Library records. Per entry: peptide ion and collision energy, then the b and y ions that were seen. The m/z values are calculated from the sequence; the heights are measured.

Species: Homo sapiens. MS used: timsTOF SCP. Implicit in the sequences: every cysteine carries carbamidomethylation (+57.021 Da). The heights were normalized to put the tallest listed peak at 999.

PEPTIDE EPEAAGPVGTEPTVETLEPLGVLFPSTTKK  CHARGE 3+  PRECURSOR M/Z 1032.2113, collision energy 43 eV
427.182; 999 b4
477.303; 271 y4
498.219; 686 b5
555.241; 804 b6
644.387; 991 y12(2+)
661.388; 601 y6
708.909; 889 y13(2+)
751.362; 415 b8
808.456; 423 y7
815.974; 186 y15(2+)
1038.474; 584 b11
1172.636; 305 y22(2+)
1270.697; 770 y24(2+)
1287.767; 626 y12
1335.643; 508 b14
1678.817; 76 b17

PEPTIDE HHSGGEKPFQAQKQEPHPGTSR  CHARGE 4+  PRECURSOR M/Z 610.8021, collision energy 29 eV
262.151; 623 y2
275.125; 386 b2
376.196; 811 y7(2+)
489.233; 633 b9(2+)
517.273; 658 y5
605.243; 420 b6
654.332; 223 y6
668.342; 574 y12(2+)
733.338; 445 b7
751.385; 999 y7
780.887; 410 b14(2+)
845.408; 495 b15(2+)
854.432; 326 y15(2+)
880.427; 391 y8
977.459; 282 b9
1008.486; 311 y9

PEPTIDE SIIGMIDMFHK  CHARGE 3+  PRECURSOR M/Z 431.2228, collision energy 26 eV
284.172; 999 y2
371.229; 597 b4
395.699; 805 y6(2+)
431.240; 755 y3
461.220; 554 y7(2+)
677.308; 589 y5
790.392; 704 y6
978.454; 345 y8

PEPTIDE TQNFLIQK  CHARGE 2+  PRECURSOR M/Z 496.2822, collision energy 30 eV
275.171; 644 y2
344.156; 666 b3
388.255; 724 y3
491.225; 999 b4
501.340; 883 y4
648.408; 825 y5
762.451; 594 y6
845.452; 449 b7

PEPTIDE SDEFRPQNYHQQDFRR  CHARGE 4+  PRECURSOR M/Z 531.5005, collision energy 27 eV
239.648; 802 y3(2+)
332.109; 999 b3
493.749; 340 y7(2+)
632.302; 326 y9(2+)
635.278; 272 b5
696.332; 510 y10(2+)
744.858; 333 y11(2+)
823.353; 544 b13(2+)
849.433; 360 y6
974.433; 489 b8

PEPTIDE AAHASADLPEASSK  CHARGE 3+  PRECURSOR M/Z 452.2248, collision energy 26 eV
234.145; 598 y2
280.140; 591 b3
309.658; 999 y6(2+)
321.177; 693 y3
351.178; 421 b4
392.214; 482 y4
459.232; 143 y9(2+)
482.230; 822 b10(2+)
509.247; 639 b6
521.257; 421 y5
538.267; 523 y11(2+)
561.265; 720 b12(2+)
618.309; 639 y6
624.274; 428 b7
963.453; 68 b10

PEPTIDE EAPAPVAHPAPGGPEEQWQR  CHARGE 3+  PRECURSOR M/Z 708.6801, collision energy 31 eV
303.178; 253 y2
369.177; 328 b4
466.230; 540 b5
471.246; 347 b10(2+)
486.730; 421 y7(2+)
489.257; 336 y3
592.278; 999 y10(2+)
617.315; 369 y4
676.323; 459 y12(2+)
744.853; 198 y13(2+)
746.358; 235 y5
780.371; 548 y14(2+)
870.447; 108 b9
878.432; 727 y16(2+)
913.950; 365 y17(2+)
941.484; 216 b10
962.477; 317 y18(2+)
972.453; 175 y7
1183.549; 130 y10

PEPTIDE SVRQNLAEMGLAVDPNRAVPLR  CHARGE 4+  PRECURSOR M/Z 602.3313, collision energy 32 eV
343.209; 250 b3
349.701; 342 b6(2+)
356.235; 355 y6(2+)
385.256; 351 y3
449.741; 329 b8(2+)
461.783; 589 y8(2+)
471.267; 498 b4
484.324; 293 y4
519.296; 215 y9(2+)
555.361; 254 y5
568.830; 433 y10(2+)
585.310; 879 b5
604.349; 999 y11(2+)
660.891; 670 y12(2+)
689.402; 550 y13(2+)
698.394; 983 b6
754.922; 351 y14(2+)
769.432; 485 b7
819.443; 364 y15(2+)
854.962; 433 y16(2+)
898.474; 423 b8
922.558; 247 y8
968.525; 234 y18(2+)
1086.536; 225 b10

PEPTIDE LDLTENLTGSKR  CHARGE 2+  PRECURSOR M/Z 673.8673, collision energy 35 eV
229.118; 375 b2
303.214; 704 y2
342.202; 572 b3
443.250; 231 b4
447.267; 578 y4
548.315; 785 y5
572.293; 133 b5
661.399; 693 y6
686.336; 439 b6
775.442; 999 y7
799.420; 578 b7
900.467; 370 b8
904.485; 375 y8
1005.532; 502 y9
1118.616; 277 y10
1233.643; 421 y11

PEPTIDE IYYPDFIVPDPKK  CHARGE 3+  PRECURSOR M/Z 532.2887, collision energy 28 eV
372.261; 745 y3
487.287; 175 y4
578.324; 920 y10(2+)
584.340; 999 y5
659.856; 999 y11(2+)
683.409; 570 y6
796.493; 438 y7
799.366; 710 b6
912.450; 639 b7
943.561; 263 y8
1058.588; 245 y9

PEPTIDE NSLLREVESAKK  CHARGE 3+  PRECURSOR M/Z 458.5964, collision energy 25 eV
315.166; 497 b3
346.245; 344 y3
433.277; 531 y4
473.769; 999 y8(2+)
530.311; 485 y9(2+)
562.320; 722 y5
584.351; 423 b5
586.854; 869 y10(2+)
630.370; 474 y11(2+)
713.394; 378 b6
812.462; 237 b7

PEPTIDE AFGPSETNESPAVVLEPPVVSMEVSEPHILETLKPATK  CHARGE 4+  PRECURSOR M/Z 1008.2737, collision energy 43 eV
416.250; 406 y4
589.262; 357 b6
674.403; 942 y12(2+)
758.477; 699 y7
887.520; 179 y8
933.395; 333 b9
1020.427; 414 b10
1188.517; 999 b12
1266.175; 552 y23(2+)
1287.585; 423 b13
1386.654; 585 b14

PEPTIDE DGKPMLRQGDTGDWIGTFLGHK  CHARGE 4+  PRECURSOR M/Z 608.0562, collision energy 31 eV
284.172; 644 y2
301.151; 813 b3
341.193; 271 y3
436.753; 518 y8(2+)
454.277; 584 y4
463.747; 999 b8(2+)
529.244; 433 b5
529.793; 668 y9(2+)
601.346; 572 y5
628.806; 927 b12(2+)
686.320; 915 b13(2+)
702.393; 933 y6
759.415; 782 y7
779.359; 746 b14(2+)
798.429; 500 b7
835.901; 475 b15(2+)
864.412; 307 b16(2+)
872.499; 150 y8
1098.536; 493 b10
1371.632; 391 b13

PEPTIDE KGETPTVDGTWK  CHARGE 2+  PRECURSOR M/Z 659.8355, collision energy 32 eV
315.166; 760 b3
333.192; 298 y2
416.214; 403 b4
434.240; 426 y3
491.261; 999 y4
606.288; 431 y5
614.314; 380 b6
705.357; 458 y6
713.383; 431 b7
806.404; 477 y7
828.410; 376 b8
885.431; 211 b9
903.457; 353 y8
986.479; 202 b10
1004.505; 403 y9
1133.547; 243 y10
1190.569; 137 y11